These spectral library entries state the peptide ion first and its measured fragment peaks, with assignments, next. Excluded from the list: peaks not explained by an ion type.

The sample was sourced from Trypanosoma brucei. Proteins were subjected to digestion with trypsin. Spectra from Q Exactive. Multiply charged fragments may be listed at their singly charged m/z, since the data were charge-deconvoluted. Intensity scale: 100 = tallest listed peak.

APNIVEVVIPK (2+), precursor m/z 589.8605
m/z: 102.055 Int.: 20 <immonium E>
m/z: 129.103 Int.: 76 <y1-H2O>
m/z: 130.087 Int.: 20 <y1-NH3>
m/z: 141.102 Int.: 36 <a2>
m/z: 147.113 Int.: 46 <y1>
m/z: 169.097 Int.: 18 <b2>
m/z: 226.156 Int.: 19 <y2-H2O>
m/z: 244.166 Int.: 100 <y2>
m/z: 325.188 Int.: 21 <PNI internal>
m/z: 328.188 Int.: 23 <VEV internal>
m/z: 357.250 Int.: 17 <y3>
m/z: 684.431 Int.: 20 <y6>
m/z: 783.498 Int.: 48 <y7>
Posterior probability: 99%